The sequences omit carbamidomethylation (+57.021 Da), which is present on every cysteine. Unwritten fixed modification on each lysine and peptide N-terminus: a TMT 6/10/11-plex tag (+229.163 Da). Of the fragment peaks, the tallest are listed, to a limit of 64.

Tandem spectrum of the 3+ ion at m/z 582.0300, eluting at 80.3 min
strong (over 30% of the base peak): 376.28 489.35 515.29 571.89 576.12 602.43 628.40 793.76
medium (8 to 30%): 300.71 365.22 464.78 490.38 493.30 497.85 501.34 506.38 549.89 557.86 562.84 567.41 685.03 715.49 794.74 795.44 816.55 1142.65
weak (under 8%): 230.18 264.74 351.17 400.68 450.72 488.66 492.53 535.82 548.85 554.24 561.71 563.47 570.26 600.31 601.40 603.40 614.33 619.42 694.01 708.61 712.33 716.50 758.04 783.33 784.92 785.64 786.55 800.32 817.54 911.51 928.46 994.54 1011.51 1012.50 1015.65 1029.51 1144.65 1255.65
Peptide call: VRDEAQTLILK
Probability: 0.99
Modified residues: only the fixed ones
Chemical formula: C72[13C]8H140N18[15N]2O22
Matched intensity: 74%
Bond coverage: 9 of 10
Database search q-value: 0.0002
Organism: Homo sapiens
Explained peaks:
b3^2 300.71
b4^2 365.22
y1 376.28
b5^2 400.68
b6^2 464.78
y2 489.35
y2 iso1 490.38
b7-H2O^2 506.38
b7^2 515.29
b8-H2O^2 562.84
b8^2 571.89
parent-H2O^3 576.12
b3 600.31
y3 602.43
y3 iso1 603.40
b9-H2O^2 619.42
b9^2 628.40
b10^2 685.03
y10^2 708.61
b4-NH3 712.33
y4 715.49
y4 iso1 716.50
b5 800.32
y5 816.55
y5 iso1 817.54
b6-NH3 911.51
b6 928.46
b7-H2O 1011.51
y7 1015.65
b7 1029.51
b8 1142.65
y8 1144.65
b9 1255.65

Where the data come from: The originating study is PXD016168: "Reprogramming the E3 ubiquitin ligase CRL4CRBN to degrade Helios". The sample analysed here came from Homo sapiens. Experimental condition: run type: fraction series; strain: Jurkat; material: cells; health: T-cell acute lymphoblastic leukemia cell line; time: 4 hours; tmt channels: vehicle (DMSO) x3, ALV1 1 µM, ALV2 1 µM; fraction: 5. Digested with trypsin. Instrument: Orbitrap Fusion Lumos; fragmentation: CID. Fragment tolerance: 0.5 m/z.